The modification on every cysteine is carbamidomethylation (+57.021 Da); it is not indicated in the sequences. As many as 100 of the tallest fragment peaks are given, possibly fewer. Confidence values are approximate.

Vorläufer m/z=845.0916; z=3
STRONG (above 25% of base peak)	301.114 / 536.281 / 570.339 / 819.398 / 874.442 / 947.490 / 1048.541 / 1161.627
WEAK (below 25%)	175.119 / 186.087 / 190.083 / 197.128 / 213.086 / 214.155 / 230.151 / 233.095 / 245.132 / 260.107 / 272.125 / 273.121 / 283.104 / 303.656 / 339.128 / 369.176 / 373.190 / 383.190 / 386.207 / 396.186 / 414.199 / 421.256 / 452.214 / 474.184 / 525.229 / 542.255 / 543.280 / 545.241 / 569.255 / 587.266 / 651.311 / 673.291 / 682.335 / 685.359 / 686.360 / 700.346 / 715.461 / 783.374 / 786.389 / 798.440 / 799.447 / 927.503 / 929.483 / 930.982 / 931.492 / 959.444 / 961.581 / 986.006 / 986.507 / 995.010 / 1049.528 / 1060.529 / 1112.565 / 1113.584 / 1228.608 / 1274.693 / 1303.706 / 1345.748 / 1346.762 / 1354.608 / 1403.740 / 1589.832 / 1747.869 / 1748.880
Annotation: {"y1": 175.119, "int GQ": 186.087, "int TK": 230.151, "int IM": 245.132, "int MQ": 260.107, "a3": 273.121, "b3-H2O": 283.104, "b3": 301.114, "int QIM": 373.190, "b4-H2O": 396.186, "b4": 414.199, "y3": 421.256, "y4": 536.281, "b5": 545.241, "y5": 651.311, "b6": 673.291, "b7": 786.389, "y7": 819.398, "y16++": 874.442, "y8-H2O": 929.483, "y17++": 930.982, "y17++ M+1": 931.492, "y8": 947.490, "y18-H2O++": 986.006, "y18-NH3++": 986.507, "y18++": 995.010, "y9": 1048.541, "y19++": 1060.529, "y10": 1161.627, "y11": 1274.693, "b13-H2O": 1354.608, "y12": 1403.740, "y14": 1589.832, "y16": 1747.869, "y16 M+1": 1748.880}
Peptide call: DGQIMQIGTGEEILTKPAN(deam)DFVR
Match probability: 0.99
Precursor mass error: -0.0 ppm; Intensity explained: 68%; Bond coverage: 16 of 22; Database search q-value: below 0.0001; From protein: Quaternary amine transport ATP-binding protein (IGS65_002935, A0AAX1K3U8); Species: Streptococcus mutans; Neutral mass: 2532.253 Da

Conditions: The sample originates from Streptococcus mutans serotype C. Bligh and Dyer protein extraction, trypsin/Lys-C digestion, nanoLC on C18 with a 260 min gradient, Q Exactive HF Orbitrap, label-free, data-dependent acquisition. Recorded for this sample: material: cytoplasmic membrane; medium: Terleckyj defined medium; genotype: wild type. The sample was digested using trypsin. MS used: Q Exactive HF.